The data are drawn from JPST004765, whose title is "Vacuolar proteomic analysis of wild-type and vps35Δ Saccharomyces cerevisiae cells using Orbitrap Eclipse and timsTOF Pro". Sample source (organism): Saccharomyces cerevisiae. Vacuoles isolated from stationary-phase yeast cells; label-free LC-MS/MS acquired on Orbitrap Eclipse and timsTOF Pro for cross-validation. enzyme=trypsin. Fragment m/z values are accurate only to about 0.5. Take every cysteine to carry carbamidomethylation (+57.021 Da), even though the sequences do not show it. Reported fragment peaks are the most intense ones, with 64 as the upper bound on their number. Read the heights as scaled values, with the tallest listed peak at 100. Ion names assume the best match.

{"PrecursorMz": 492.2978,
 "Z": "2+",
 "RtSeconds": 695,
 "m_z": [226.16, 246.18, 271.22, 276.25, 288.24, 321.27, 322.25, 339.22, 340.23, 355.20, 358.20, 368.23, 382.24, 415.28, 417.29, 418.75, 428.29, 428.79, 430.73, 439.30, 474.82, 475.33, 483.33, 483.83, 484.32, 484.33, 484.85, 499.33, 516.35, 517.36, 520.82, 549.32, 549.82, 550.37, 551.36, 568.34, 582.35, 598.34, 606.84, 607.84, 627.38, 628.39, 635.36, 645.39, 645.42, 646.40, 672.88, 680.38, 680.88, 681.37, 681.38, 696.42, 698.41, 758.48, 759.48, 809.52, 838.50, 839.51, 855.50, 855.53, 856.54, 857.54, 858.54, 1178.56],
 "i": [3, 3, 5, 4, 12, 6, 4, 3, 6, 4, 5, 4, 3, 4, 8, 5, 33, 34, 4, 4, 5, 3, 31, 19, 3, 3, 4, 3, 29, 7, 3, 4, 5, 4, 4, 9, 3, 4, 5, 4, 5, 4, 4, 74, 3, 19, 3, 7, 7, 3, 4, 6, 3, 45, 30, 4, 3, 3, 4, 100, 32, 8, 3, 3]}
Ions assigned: {"b2": 226.16, "y2-NH3": 271.22, "y2": 288.24, "b3-H2O": 321.27, "b3": 339.22, "y3": 417.29, "y7 2+": 428.29, "precursor-H2O 2+": 483.33, "y4-NH3": 499.33, "y4": 516.35, "y4 isotope": 517.36, "b5-H2O": 549.32, "y5-H2O": 627.38, "y5": 645.39, "b6": 696.42, "y6": 758.48, "b7": 809.52, "y7-NH3": 838.50, "y7": 855.53, "y7 isotope": 856.54}
Potential peptides: {"KPIEVELR": 0.99}
Modified residues: none
Error: -0.1 ppm
Share of listed intensity explained: 61%
Backbone bonds with an ion: 7 of 7
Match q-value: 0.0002
Species: Saccharomyces cerevisiae
Peptide ends: one end was not made by the enzyme
Residues whose order the peaks leave open: none